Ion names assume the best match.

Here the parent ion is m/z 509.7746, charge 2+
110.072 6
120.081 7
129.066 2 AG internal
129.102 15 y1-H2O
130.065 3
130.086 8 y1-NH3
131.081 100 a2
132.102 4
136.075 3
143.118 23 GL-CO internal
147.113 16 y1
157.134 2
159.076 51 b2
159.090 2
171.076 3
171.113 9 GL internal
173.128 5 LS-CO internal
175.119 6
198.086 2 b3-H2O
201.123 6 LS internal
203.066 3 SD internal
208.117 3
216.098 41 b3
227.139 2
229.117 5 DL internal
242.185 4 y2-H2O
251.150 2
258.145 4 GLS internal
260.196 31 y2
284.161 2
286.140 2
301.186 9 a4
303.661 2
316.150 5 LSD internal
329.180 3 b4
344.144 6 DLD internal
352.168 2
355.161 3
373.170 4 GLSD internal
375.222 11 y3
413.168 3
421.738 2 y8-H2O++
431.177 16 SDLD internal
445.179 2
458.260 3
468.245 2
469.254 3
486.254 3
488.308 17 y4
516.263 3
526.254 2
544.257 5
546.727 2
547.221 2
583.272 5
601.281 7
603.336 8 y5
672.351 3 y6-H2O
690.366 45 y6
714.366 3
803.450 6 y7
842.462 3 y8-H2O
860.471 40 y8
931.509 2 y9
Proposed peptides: {"SAGLSDLDLK": 0.99}
Mods: none
Molecular formula: C43H75N11O17
Precursor error: +0.4 ppm
Share of listed intensity explained: 84%
Bonds covered: 9 of 9
Residues the ladder does not order: none

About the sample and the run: Enzyme: trypsin. Instrument and fragmentation method: Q Exactive, HCD.